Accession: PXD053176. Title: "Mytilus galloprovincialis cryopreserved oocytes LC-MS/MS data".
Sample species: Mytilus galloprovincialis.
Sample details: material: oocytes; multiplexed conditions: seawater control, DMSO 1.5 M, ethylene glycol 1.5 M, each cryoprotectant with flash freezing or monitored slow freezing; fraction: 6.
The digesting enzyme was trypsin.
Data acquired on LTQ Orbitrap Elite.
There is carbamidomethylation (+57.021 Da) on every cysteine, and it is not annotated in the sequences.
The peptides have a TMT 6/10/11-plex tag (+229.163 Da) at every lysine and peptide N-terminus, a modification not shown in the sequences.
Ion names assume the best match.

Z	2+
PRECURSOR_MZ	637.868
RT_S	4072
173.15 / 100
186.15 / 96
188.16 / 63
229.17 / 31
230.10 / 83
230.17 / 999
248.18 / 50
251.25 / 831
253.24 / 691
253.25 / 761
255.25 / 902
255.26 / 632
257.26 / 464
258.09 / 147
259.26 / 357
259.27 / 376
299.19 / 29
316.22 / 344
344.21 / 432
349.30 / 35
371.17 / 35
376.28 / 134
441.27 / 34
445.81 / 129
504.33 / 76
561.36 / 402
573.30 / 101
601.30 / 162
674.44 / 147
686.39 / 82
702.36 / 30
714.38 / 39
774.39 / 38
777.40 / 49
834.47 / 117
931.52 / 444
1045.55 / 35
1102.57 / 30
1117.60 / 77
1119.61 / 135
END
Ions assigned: 376.28 y1 +K, 504.33 y2 +Q, 561.36 y3 +G, 674.44 y4 +I, 834.47 y5 +C, 931.52 y6 +P, 344.21 b1 +N, 441.27 b2 +P, 601.30 b3 +C, 714.38 b4 +I, 316.22 a1, 573.30 a3, 686.39 a4, 371.17 int. PCI, 230.17 cleaved tag
Putative IDs:
  NPCIGQK, probability 99%
PTMs: only the fixed ones; Chemical formula: C49[13C]8H97N13[15N]2O15S; Bonds covered: 6 of 6; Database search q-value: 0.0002